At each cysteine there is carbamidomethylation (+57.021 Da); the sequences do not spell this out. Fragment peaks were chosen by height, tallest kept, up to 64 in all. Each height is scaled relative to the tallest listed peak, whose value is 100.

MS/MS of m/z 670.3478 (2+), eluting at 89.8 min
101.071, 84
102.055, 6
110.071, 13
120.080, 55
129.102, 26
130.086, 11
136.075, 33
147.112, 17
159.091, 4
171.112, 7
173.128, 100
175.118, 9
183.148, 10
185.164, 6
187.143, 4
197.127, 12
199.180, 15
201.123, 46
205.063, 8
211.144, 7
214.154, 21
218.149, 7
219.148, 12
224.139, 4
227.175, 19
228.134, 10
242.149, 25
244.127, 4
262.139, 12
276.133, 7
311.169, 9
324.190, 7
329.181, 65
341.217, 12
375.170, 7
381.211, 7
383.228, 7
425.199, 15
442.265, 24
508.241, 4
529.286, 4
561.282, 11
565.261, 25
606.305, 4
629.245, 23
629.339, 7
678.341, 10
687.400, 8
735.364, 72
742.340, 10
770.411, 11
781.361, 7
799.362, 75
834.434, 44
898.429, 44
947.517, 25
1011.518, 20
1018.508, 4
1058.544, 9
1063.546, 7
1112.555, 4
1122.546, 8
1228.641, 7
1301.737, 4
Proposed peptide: SLQLVGLGM(+15.99)YDK (99%)
PTMs: oxidation on M9; Elemental formula: C59H98N14O19S; Precursor error: -3.2 ppm; Bond coverage: 8 of 11; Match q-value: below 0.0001; Source protein: MRPS27 (MEDL_52576, A0A8S3UC83); Location: 259-270; Organism: Mytilus edulis; Observed mass: 1338.681 Da; Residues whose order the peaks leave open: S1-L2, L7-M9
Interpreted peaks: 101.071 -> Imm-Q | 129.102 -> y1-H2O | 130.086 -> y1-NH3 | 136.075 -> Imm-Y | 147.112 -> y1 | 171.112 -> internal GL | 173.128 -> a2 | 201.123 -> b2 | 205.063 -> internal GM(+15.99) | 214.154 -> internal LQ-CO | 228.134 -> internal GLG | 242.149 -> internal LQ | 244.127 -> y2-H2O | 262.139 -> y2 | 311.169 -> b3-H2O | 329.181 -> b3 | 341.217 -> internal QLV | 375.170 -> internal GLGM(+15.99) | 425.199 -> y3 | 442.265 -> b4 | 508.241 -> y4-CH4SO | 561.282 -> y10-H2O++ | 565.261 -> y5-CH4SO | 678.341 -> y6-CH4SO | 735.364 -> y7-CH4SO | 742.340 -> y6 | 781.361 -> y7-H2O | 799.362 -> y7 | 834.434 -> y8-CH4SO | 898.429 -> y8 | 947.517 -> y9-CH4SO | 1011.518 -> y9 | 1122.546 -> y10-NH3

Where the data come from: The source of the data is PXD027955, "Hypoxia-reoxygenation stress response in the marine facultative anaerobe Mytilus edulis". Sample species: Mytilus edulis. Recorded for this sample: material: digestive gland mitochondria; extract: phosphoprotein enrichment; treatment: normoxic control. Proteolysis: trypsin. Recorded on Q Exactive.